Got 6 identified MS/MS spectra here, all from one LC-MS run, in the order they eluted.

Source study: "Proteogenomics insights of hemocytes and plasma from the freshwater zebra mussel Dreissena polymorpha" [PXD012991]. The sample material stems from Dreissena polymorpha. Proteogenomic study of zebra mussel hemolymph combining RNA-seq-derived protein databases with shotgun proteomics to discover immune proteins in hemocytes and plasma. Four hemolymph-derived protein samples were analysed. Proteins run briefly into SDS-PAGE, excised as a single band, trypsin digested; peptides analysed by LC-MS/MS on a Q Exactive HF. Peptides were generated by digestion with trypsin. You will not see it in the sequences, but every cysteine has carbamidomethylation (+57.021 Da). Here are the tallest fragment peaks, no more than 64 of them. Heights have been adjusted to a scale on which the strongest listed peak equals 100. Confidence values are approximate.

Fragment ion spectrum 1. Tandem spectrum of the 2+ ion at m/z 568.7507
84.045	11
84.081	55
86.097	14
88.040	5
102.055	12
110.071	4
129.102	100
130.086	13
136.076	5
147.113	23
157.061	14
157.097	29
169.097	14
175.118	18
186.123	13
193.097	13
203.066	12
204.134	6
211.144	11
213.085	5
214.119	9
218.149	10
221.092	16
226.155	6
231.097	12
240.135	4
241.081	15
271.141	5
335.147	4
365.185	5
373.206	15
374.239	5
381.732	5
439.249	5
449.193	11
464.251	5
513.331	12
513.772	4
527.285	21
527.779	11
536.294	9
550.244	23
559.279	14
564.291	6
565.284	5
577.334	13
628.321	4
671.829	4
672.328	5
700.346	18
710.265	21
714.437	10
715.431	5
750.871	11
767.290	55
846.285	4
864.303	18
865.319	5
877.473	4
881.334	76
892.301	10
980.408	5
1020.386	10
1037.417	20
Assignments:
- y1 +R, 175.118
- y2 +C, 335.147
- y3 +N, 449.193
- y4 +T, 550.244
- y5 +C, 710.265
- y6 +G, 767.290
- y7 +N, 881.334
- y8 +V, 980.408
- y9 +G, 1037.417
- b2 +VG, 157.097
- y7-NH3, 864.303
- y9-NH3, 1020.386
- a2, 129.102
- int(VN-CO), 186.123
- int(VN), 214.119
- int(GVN), 271.141
Best hit: VGVNGCTNCR - 99%
Molecular formula: C42H73N17O16S2; Calculated monoisotopic mass: 1135.4863 Da; Precursor neutral mass: 1135.487 Da

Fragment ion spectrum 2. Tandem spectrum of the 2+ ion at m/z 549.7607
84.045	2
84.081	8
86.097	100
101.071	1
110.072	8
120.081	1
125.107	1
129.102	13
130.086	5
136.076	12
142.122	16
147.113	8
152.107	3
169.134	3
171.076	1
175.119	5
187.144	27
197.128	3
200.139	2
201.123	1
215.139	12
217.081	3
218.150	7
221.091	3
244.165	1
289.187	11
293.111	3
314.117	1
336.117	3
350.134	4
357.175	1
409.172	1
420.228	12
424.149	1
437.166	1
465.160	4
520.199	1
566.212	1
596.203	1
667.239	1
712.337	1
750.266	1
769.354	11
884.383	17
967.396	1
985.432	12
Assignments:
- y1 +K, 147.113
- y2 +A, 218.150
- y3 +A, 289.187
- y4 +M, 420.228
- y6 +YE, 712.337
- y7 +G, 769.354
- y8 +D, 884.383
- y9 +T, 985.432
- b2 +IT, 215.139
- y1-H2O, 129.102
- y1-NH3, 130.086
- y2-H2O, 200.139
- y2-NH3, 201.123
- b2-H2O, 197.128
- a2, 187.144
- int(TD), 217.081
- int(GY), 221.091
- int(YE), 293.111
- int(DGY), 336.117
- int(GYE), 350.134
- int(TDGY), 437.166
- int(DGYE), 465.160
- immonium E-H2O, 84.045
- immonium K-NH3, 84.081
- immonium L/I, 86.097
- immonium Y, 136.076
Best hit: ITDGYEMAAK - 99%
Molecular formula: C47H75N11O17S; Calculated monoisotopic mass: 1097.5063 Da; Precursor neutral mass: 1097.507 Da

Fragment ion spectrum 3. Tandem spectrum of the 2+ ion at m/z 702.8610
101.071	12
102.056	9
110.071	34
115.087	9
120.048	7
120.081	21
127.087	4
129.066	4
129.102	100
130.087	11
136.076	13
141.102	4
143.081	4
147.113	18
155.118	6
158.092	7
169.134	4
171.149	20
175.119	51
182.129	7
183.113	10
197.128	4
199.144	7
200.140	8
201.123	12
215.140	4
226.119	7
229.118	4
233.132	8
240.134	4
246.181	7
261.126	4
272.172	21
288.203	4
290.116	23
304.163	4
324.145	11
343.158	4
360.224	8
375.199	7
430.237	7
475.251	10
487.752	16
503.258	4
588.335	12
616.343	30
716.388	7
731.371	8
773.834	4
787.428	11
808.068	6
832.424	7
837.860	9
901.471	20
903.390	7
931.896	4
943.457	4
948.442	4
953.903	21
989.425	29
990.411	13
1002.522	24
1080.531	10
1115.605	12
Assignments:
- y1 +K, 147.113
- y2 +V, 246.181
- y3 +N, 360.224
- y4 +D, 475.251
- y5 +L, 588.335
- y6 +Q, 716.388
- y7 +A, 787.428
- y8 +N, 901.471
- y9 +T, 1002.522
- y10 +L, 1115.605
- b2 +AA, 143.081
- b3 +M(ox), 290.116
- y1-H2O, 129.102
- y1-NH3, 130.087
- b3-CH4SO, 226.119
- a2, 115.087
- int(LDN), 343.158
- immonium Q, 101.071
Best hit: AAM(ox)LTNAQLDNVK - 99%
Molecular formula: C58H101N17O21S; Calculated monoisotopic mass: 1403.7079 Da; Precursor neutral mass: 1403.707 Da

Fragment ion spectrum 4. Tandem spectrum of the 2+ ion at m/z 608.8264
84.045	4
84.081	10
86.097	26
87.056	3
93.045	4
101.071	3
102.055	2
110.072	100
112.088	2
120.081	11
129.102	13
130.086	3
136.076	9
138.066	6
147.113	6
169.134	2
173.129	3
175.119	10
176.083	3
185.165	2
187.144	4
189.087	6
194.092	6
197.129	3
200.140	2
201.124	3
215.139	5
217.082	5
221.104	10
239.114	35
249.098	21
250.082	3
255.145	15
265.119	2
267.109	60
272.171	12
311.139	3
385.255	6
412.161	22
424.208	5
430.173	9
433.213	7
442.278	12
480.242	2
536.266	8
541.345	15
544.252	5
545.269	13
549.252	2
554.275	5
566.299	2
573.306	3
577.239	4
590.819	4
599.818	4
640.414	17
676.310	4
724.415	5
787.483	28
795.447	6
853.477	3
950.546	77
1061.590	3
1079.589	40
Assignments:
- y1 +R, 175.119
- y2 +P, 272.171
- y3 +I, 385.255
- y4 +G, 442.278
- y5 +V, 541.345
- y6 +V, 640.414
- y7 +F, 787.483
- y8 +Y, 950.546
- y9 +E, 1079.589
- b2 +HE, 267.109
- b3 +Y, 430.173
- b4 +F, 577.239
- b5 +V, 676.310
- y2-NH3, 255.145
- b2-H2O, 249.098
- b3-H2O, 412.161
- a2, 239.114
- p-H2O^2+, 599.818
- int(YF), 311.139
- immonium E-H2O, 84.045
- immonium L/I, 86.097
- immonium E, 102.055
- immonium H, 110.072
- immonium R-NH3, 112.088
- immonium F, 120.081
- immonium Y, 136.076
Best hit: HEYFVVGIPR - 99%
Molecular formula: C58H85N15O14; Calculated monoisotopic mass: 1215.6400 Da; Precursor neutral mass: 1215.638 Da

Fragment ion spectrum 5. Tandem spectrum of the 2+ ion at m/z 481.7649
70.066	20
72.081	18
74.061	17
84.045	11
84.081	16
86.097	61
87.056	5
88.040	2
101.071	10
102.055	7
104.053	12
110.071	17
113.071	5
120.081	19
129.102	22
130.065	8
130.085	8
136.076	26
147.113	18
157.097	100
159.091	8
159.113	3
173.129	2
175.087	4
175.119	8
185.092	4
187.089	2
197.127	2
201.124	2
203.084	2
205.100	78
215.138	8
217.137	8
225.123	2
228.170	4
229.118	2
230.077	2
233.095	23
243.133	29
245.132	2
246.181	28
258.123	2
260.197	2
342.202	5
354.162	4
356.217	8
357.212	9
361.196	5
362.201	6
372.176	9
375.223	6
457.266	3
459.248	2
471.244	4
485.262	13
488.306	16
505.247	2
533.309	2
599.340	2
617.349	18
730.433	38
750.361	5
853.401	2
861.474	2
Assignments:
- y1 +K, 147.113
- y2 +V, 246.181
- y3 +E, 375.223
- y4 +L, 488.306
- y5 +E, 617.349
- y6 +L, 730.433
- y7 +M, 861.474
- b2 +TM, 233.095
- y1-H2O, 129.102
- y1-NH3, 130.085
- y2-H2O, 228.170
- y3-H2O, 357.212
- y5-H2O, 599.340
- a1, 74.061
- a2, 205.100
- int(EV-CO), 201.124
- int(LE-CO), 215.138
- int(ML-CO), 217.137
- int(LE-H2O), 225.123
- int(EV), 229.118
- int(LE), 243.133
- int(ML), 245.132
- int(LEV), 342.202
- int(LEL), 356.217
- int(ELE), 372.176
- int(ELEV), 471.244
- int(LELE), 485.262
- immonium V, 72.081
- immonium E-H2O, 84.045
- immonium K-NH3, 84.081
- immonium L/I, 86.097
- immonium E, 102.055
- immonium M, 104.053
Best hit: TMLELEVK - 99%
Molecular formula: C42H75N9O14S; Calculated monoisotopic mass: 961.5154 Da; Precursor neutral mass: 961.515 Da

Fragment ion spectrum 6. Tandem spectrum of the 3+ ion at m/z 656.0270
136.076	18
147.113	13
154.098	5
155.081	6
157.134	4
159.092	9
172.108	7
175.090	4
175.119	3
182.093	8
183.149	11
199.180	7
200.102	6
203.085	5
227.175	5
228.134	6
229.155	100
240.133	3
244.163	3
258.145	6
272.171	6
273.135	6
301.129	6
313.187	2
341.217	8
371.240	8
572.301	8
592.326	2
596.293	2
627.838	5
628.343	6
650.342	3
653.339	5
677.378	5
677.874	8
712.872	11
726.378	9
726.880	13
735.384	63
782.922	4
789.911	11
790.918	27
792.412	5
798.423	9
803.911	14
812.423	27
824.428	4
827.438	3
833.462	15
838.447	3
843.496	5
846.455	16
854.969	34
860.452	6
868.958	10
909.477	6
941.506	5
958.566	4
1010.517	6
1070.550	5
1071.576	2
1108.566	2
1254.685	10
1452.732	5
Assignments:
- y1 +K, 147.113
- y5, 572.301
- y8 +NRV, 941.506
- y9 +E, 1070.550
- y10^2+ +L, 592.326
- y11 +A, 1254.685
- y11^2+, 627.838
- y12^2+ +V, 677.378
- y14^2+ +NW, 827.438
- b2 +QA, 200.102
- b3 +I, 313.187
- b15^2+, 846.455
- y2-NH3, 258.145
- b2-H2O, 182.093
- b5-NH3, 596.293
- a2, 172.108
- p-NH3^3+, 650.342
- immonium W, 159.092
- y11^2+ iso1, 628.343
- y12^2+ iso1, 677.874
Best hit: QAINWVALENRVPEAQK - 90%
Molecular formula: C87H140N26O26; Calculated monoisotopic mass: 1965.0432 Da; Precursor neutral mass: 1965.059 Da